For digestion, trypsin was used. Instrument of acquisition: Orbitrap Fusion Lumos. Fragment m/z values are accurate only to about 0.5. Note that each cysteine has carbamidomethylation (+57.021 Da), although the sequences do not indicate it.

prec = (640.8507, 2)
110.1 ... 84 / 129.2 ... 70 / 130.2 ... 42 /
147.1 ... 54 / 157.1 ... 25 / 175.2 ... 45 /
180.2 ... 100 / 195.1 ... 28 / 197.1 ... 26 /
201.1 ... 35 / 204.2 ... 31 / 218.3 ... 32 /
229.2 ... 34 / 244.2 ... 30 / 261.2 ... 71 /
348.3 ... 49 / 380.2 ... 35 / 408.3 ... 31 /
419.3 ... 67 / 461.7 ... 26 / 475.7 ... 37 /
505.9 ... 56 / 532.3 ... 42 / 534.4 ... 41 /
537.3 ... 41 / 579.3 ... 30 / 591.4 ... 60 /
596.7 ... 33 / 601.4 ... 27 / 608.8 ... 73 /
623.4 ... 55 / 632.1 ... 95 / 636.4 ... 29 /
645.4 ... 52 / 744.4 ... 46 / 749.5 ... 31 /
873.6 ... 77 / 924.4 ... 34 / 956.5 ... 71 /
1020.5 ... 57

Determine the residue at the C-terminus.
That is lysine (K).

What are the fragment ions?
- y1, 147.1
- y2, 204.2
- y3, 261.2
- y4, 348.3
- y5, 419.3
- y6, 532.3
- y7, 645.4
- y8, 744.4
- y9, 873.6
- y10 2+, 505.9
- y11 2+, 534.4
- y12 2+, 591.4
- b4, 408.3
- b5, 537.3
- b6, 636.4
- b7, 749.5
- b10, 1020.5
- y1-H2O, 129.2
- b2-NH3, 197.1
- a4, 380.2
- prec-H2O 2+, 632.1
- Imm-H, 110.1

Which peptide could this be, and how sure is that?
- VNGHEVLIASGGK	0.99